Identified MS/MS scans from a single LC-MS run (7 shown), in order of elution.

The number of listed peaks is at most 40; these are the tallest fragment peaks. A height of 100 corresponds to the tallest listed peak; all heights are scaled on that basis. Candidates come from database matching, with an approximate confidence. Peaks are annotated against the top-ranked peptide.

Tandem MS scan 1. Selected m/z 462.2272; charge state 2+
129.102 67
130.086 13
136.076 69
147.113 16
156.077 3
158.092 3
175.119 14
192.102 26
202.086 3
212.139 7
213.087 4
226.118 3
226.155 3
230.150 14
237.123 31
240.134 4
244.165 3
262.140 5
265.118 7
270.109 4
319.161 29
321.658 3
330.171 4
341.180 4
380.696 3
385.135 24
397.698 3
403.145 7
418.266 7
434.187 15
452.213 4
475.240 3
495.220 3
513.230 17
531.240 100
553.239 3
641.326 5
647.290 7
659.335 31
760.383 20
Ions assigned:
| m/z | ion |
|---|---|
| 147.113 | y1 +K |
| 262.140 | y2 +D |
| 319.161 | y3 +G |
| 434.187 | y4 +N[Deamidated] |
| 531.240 | y5 +P |
| 659.335 | y6 +K |
| 330.171 | y6²⁺ |
| 760.383 | y7 +T |
| 380.696 | y7²⁺ |
| 265.118 | b2 +YT |
| 129.102 | y1-H2O |
| 130.086 | y1-NH3 |
| 513.230 | y5-H2O |
| 641.326 | y6-H2O |
| 321.658 | y6-NH3²⁺ |
| 237.123 | a2 |
| 212.139 | internal TK-H2O |
| 213.087 | internal PN[Deamidated] |
| 226.155 | internal KP |
| 230.150 | internal TK |
| 270.109 | internal PN[Deamidated]G |
| 341.180 | internal KPN[Deamidated] |
| 385.135 | internal PN[Deamidated]GD |
| 136.076 | Imm-Y |
Top hit: YTKPN[Deamidated]GDK - near certain
Explained intensity: 84%
Species: Homo sapiens
Residues whose order the peaks leave open: none

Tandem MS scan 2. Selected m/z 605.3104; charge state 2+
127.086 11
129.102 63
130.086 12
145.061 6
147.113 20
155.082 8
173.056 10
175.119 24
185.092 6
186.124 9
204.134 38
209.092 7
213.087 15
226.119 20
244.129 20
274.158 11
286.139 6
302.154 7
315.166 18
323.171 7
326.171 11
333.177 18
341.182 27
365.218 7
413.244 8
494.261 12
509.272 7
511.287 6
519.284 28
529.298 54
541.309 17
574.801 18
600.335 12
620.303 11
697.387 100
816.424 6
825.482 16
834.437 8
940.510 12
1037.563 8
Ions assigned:
| m/z | ion |
|---|---|
| 147.113 | y1 +K |
| 204.134 | y2 +G |
| 333.177 | y3 +E |
| 529.298 | y5 +PV |
| 600.335 | y6 +A |
| 697.387 | y7 +P |
| 825.482 | y8 +K |
| 413.244 | y8²⁺ |
| 940.510 | y9 +D |
| 1037.563 | y10 +P |
| 519.284 | y10²⁺ |
| 173.056 | b1 +[Carbamyl]-E |
| 129.102 | y1-H2O |
| 130.086 | y1-NH3 |
| 186.124 | y2-H2O |
| 315.166 | y3-H2O |
| 511.287 | y5-H2O |
| 145.061 | a1 |
| 185.092 | internal PD-CO |
| 213.087 | internal PD |
| 244.129 | internal DK |
| 286.139 | internal VEG |
| 326.171 | internal PVE |
| 341.182 | internal PDK |
| 365.218 | internal PAPV |
| 494.261 | internal PAPVE |
| 509.272 | internal PDKPA |
Top hit: [Carbamyl]-EPDKPAPVEGK - near certain
Explained intensity: 78%
Species: Homo sapiens
Residues whose order the peaks leave open: P7-V8

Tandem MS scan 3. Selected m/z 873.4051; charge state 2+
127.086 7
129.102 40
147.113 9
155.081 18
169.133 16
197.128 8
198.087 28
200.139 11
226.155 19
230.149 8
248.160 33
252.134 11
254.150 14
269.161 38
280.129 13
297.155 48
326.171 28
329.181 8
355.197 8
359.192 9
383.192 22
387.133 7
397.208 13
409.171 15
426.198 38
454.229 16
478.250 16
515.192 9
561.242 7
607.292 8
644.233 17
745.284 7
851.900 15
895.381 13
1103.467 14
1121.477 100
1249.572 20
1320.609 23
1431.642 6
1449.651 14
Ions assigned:
| m/z | ion |
|---|---|
| 147.113 | y1 +K |
| 248.160 | y2 +T |
| 478.250 | y4 +TE |
| 607.292 | y5 +E |
| 895.381 | y7 +C[Carbamidomethyl]Q |
| 1121.477 | y9 +PE |
| 561.242 | y9²⁺ |
| 1249.572 | y10 +K |
| 1320.609 | y11 +A |
| 1449.651 | y12 +E |
| 198.087 | b2 +[Carbamyl]-GP |
| 297.155 | b3 +V |
| 426.198 | b4 +E |
| 129.102 | y1-H2O |
| 230.149 | y2-H2O |
| 359.192 | y3-H2O |
| 1103.467 | y9-H2O |
| 1431.642 | y12-H2O |
| 269.161 | a3 |
| 169.133 | internal PV-CO |
| 197.128 | internal PV |
| 200.139 | internal AK |
| 226.155 | internal KP |
| 326.171 | internal PVE |
| 329.181 | internal EAK |
| 355.197 | internal KPE |
| 387.133 | internal PEC[Carbamidomethyl] |
| 397.208 | internal PVEA |
| 515.192 | internal PEC[Carbamidomethyl]Q |
| 644.233 | internal PEC[Carbamidomethyl]QE |
| 745.284 | internal PEC[Carbamidomethyl]QET |
Top hit: [Carbamyl]-GPVEAKPEC[Carbamidomethyl]QETETK - near certain
Explained intensity: 83%
Species: Homo sapiens
Residues whose order the peaks leave open: G1-P2, P7-E8, C9-Q10, T12-E13

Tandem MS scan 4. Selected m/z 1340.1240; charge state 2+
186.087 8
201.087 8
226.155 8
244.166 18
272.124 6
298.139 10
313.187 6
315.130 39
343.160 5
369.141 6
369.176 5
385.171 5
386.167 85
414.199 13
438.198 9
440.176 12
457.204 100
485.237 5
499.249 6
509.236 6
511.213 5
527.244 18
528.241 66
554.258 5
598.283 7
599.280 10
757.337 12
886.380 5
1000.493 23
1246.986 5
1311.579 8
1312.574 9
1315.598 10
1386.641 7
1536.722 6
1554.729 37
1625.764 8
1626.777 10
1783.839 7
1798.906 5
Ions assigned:
| m/z | ion |
|---|---|
| 244.166 | y2 +PK |
| 1000.493 | y9 |
| 1315.598 | y12 +GEE |
| 1386.641 | y13 +A |
| 1554.729 | y15 +PA |
| 1625.764 | y16 +A |
| 1783.839 | y18 +SA |
| 186.087 | b2 +[Carbamyl]-AA |
| 315.130 | b3 +E |
| 386.167 | b4 +A |
| 457.204 | b5 +A |
| 528.241 | b6 +A |
| 599.280 | b7 +A |
| 226.155 | y2-H2O |
| 1536.722 | y15-H2O |
| 201.087 | internal AE |
| 272.124 | internal AEA |
| 298.139 | internal PAE |
| 313.187 | internal PSK |
| 343.160 | internal AEAA |
| 369.176 | internal APAE |
| 385.171 | internal PAES |
| 527.244 | internal PAESAA |
| 1626.777 | y16 M+1 |
Top hit: [Carbamyl]-AAEAAAAPAESAAPAAGEEPSKEEGEPK - very likely
Explained intensity: 81%
Species: Homo sapiens
Residues whose order the peaks leave open: A1-A2, P8-E10, S11-A12, P14-A15, G17-E19, P20-E26, P27-K28

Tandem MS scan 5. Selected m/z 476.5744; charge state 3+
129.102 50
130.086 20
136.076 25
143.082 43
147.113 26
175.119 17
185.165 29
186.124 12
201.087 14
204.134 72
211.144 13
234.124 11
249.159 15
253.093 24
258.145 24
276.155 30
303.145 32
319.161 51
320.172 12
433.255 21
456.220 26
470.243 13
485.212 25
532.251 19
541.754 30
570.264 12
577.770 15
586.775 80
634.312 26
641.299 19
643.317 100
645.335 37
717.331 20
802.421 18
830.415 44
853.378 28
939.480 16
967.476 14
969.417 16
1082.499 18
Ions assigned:
| m/z | ion |
|---|---|
| 147.113 | y1 +K |
| 204.134 | y2 +G |
| 319.161 | y3 +D |
| 456.220 | y4 +H |
| 641.299 | y6 +GQ |
| 853.378 | y8 +PD |
| 586.775 | y10²⁺ +YR |
| 643.317 | y11²⁺ +L |
| 143.082 | b1 +[Carbamyl]-V |
| 129.102 | y1-H2O |
| 130.086 | y1-NH3 |
| 186.124 | y2-H2O |
| 577.770 | y10-H2O²⁺ |
| 634.312 | y11-H2O²⁺ |
| 253.093 | internal HD |
| 320.172 | internal YR |
| 433.255 | internal LYR |
| 532.251 | internal YRPD |
| 136.076 | Imm-Y |
Top hit: [Carbamyl]-VLYRPDGQHDGK - near certain
Explained intensity: 60%
Species: Homo sapiens
Residues whose order the peaks leave open: Y3-R4, P5-D6, G7-Q8

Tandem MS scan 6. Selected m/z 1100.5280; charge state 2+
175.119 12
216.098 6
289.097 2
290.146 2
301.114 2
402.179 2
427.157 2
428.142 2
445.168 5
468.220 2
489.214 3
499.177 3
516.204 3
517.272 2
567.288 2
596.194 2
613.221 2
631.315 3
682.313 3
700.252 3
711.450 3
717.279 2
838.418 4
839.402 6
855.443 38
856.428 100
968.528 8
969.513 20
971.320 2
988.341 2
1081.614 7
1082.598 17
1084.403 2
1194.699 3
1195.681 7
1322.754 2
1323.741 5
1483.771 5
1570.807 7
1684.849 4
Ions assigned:
| m/z | ion |
|---|---|
| 175.119 | y1 +R |
| 290.146 | y2 +N[Deamidated] |
| 517.272 | y4 +QV |
| 631.315 | y5 +N |
| 856.428 | y7 +PQ |
| 969.513 | y8 +I |
| 1082.598 | y9 +I |
| 1195.681 | y10 +I |
| 1323.741 | y11 +Q |
| 1483.771 | y12 +C[Carbamidomethyl] |
| 1570.807 | y13 +S |
| 1684.849 | y14 +N |
| 216.098 | b2 +NT |
| 445.168 | b4 +ND |
| 516.204 | b5 +A |
| 717.279 | b7 +NS |
| 839.402 | y7-NH3 |
| 427.157 | b4-H2O |
| 428.142 | b4-NH3 |
| 499.177 | b5-NH3 |
| 613.221 | b6-NH3 |
| 700.252 | b7-NH3 |
| 988.341 | b9-NH3 |
| 289.097 | internal C[Carbamidomethyl]Q |
| 301.114 | internal NDA |
| 402.179 | internal C[Carbamidomethyl]QI |
| 468.220 | internal PQNQ |
| 489.214 | internal SC[Carbamidomethyl]QI |
| 567.288 | internal PQNQV |
| 682.313 | internal PQNQVN[Deamidated] |
Top hit: NTNDANSC[Carbamidomethyl]QIIIPQNQVN[Deamidated]R - very likely
Explained intensity: 77%
Residues whose order the peaks leave open: N1-T2, N3-D4, P13-Q14, Q16-V17

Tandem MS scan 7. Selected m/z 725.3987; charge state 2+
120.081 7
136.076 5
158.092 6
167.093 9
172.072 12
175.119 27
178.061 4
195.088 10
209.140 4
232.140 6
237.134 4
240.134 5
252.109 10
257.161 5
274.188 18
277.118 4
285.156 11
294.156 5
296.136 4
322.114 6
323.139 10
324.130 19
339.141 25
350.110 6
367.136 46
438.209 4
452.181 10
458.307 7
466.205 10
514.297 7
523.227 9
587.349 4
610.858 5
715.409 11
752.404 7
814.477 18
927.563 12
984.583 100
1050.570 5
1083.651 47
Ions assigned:
| m/z | ion |
|---|---|
| 175.119 | y1 +R |
| 232.140 | y2 +G |
| 458.307 | y4 +LL |
| 587.349 | y5 +E |
| 715.409 | y6 +Q |
| 814.477 | y7 +V |
| 927.563 | y8 +L |
| 984.583 | y9 +G |
| 1083.651 | y10 +V |
| 610.858 | y11²⁺ +H |
| 367.136 | b3 +[Carbamyl]-EGH |
| 466.205 | b4 +V |
| 523.227 | b5 +G |
| 158.092 | y1-NH3 |
| 339.141 | a3 |
| 438.209 | a4 |
| 167.093 | internal GH-CO |
| 195.088 | internal GH |
| 209.140 | internal HV-CO |
| 237.134 | internal HV |
| 294.156 | internal GHV |
Top hit: [Carbamyl]-EGHVGLVQELLGR - near certain
Explained intensity: 70%
Species: Homo sapiens
Residues whose order the peaks leave open: E1-G2

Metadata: In terms of species, the sample is from Homo sapiens. Sample details: clinical group: histologically normal; time: fetal; material: brain; extract: basic reversed-phase peptide fractionation; method: basic reversed-phase fractionation, LTQ Orbitrap Elite; fraction: 17. Digested with trypsin. Fragmentation used: HCD.